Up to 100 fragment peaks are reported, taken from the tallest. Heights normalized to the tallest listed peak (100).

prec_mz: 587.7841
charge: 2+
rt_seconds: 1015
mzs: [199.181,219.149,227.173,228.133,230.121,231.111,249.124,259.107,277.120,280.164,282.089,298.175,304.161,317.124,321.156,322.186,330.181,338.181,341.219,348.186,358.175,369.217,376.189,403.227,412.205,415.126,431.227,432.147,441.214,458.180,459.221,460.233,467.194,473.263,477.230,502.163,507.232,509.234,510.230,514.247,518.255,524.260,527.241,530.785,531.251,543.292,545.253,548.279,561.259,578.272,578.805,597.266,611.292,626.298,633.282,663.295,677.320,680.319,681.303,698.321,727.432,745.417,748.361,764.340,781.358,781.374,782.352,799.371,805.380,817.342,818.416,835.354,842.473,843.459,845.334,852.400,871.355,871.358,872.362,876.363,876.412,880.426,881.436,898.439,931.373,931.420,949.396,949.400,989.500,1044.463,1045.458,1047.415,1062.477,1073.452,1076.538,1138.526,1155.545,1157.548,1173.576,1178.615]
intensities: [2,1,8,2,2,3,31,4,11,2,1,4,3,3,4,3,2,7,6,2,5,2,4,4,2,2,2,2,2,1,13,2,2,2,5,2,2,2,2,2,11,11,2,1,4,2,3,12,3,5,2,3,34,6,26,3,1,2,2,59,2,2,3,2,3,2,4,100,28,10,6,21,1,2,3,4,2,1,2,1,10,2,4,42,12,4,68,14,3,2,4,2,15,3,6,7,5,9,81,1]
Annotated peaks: 338.18 y2 +YR, 524.26 y3 +W, 611.29 y4 +S, 698.32 y5 +S, 799.37 y6 +T, 898.44 y7 +V, 277.12 b2 +EF, 376.19 b3 +V, 477.23 b4 +T, 321.16 y2-NH3, 507.23 y3-NH3, 680.32 y5-H2O, 681.30 y5-NH3, 781.36 y6-H2O, 880.43 y7-H2O, 441.21 y7-NH3++, 514.25 y8-H2O++, 259.11 b2-H2O, 358.18 b3-H2O, 459.22 b4-H2O, 633.28 b6-H2O, 249.12 a2
Top candidate: EFVTSSWYR (prob. 90%)
PTMs: none; Chemical formula: C55H75N13O16; Calculated mass: 1173.5455 Da; Precursor mass error: +7.0 ppm; Intensity explained: 44%; Species: Akkermansia muciniphila; Residues the ladder does not order: E1-F2, Y8-R9

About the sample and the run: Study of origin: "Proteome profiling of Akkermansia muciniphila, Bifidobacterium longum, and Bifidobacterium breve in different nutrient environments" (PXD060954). Taxon: Akkermansia muciniphila ATCC BAA-835. The digesting enzyme was trypsin. Analysis was carried out on timsTOF Pro.